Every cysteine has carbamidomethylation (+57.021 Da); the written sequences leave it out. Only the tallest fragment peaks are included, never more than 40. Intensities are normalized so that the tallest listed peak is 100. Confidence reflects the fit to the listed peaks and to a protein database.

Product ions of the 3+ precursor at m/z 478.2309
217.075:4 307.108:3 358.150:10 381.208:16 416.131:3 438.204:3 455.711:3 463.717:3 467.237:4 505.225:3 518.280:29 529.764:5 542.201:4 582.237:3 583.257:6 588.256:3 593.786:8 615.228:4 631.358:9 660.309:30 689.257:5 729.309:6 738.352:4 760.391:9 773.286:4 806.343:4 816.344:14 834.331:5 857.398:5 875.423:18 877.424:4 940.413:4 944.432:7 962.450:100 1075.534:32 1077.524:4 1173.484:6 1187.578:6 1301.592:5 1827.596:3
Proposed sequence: LDEISDEIHFSK (confidence 99%)
Modified residues: none
Molecular formula: C63H97N15O23
Calculated mass: 1431.6882 Da
Mass error: -12.1 ppm
Explained intensity: 70%
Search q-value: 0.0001
Taxon: Periconia digitata
Measured neutral mass: 1431.671 Da
Order not fixed by the main ion series: D2-E3, F10-K12
Peaks accounted for:
962.450 → y8+
1075.534 → y9+
660.309 → y11++
518.280 → y4+
875.423 → y7+
381.208 → y3+
760.391 → y6+
631.358 → y5+
593.786 → y10-H2O++
944.432 → y8-H2O+
1187.578 → y10-NH3+
857.398 → y7-H2O+
1301.592 → y11-H2O+
529.764 → y9-NH3++

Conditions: Sample organism: Periconia digitata. Protease used: trypsin. Instrument of acquisition: timsTOF Pro.